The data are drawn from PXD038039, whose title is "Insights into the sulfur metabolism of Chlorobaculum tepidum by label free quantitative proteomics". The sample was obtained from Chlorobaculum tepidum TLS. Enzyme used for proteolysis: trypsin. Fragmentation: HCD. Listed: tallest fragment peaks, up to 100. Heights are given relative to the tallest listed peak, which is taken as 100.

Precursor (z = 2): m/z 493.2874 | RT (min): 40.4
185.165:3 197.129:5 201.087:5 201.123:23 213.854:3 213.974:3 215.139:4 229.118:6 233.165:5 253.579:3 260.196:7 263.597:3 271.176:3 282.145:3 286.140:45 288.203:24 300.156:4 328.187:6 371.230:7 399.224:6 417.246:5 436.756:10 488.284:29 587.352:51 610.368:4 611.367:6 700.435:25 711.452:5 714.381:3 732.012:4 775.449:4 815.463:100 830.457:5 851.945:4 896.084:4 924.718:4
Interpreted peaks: y2 (288.203); y3 (417.246); y4 (488.284); y5 (587.352); y6 (700.435); y7 (815.463); b3 (286.140); b4 (399.224); y2-NH3 (271.176); a4 (371.230); internal AE (201.087); internal DI-CO (201.123); internal DI (229.118); internal VAE-H2O (282.145); internal VAE (300.156); internal VDI (328.187)
Likeliest peptide: AVDIVAELR [0.99]
PTMs: none
Chemical formula: C43H76N12O14
Monoisotopic mass: 984.5604 Da
Precursor mass error: -0.2 ppm
Backbone bonds with an ion: 6 of 8
Taxon: Chlorobaculum tepidum
Neutral mass: 984.560 Da
Stretches of unproven order: A1-V2, L8-R9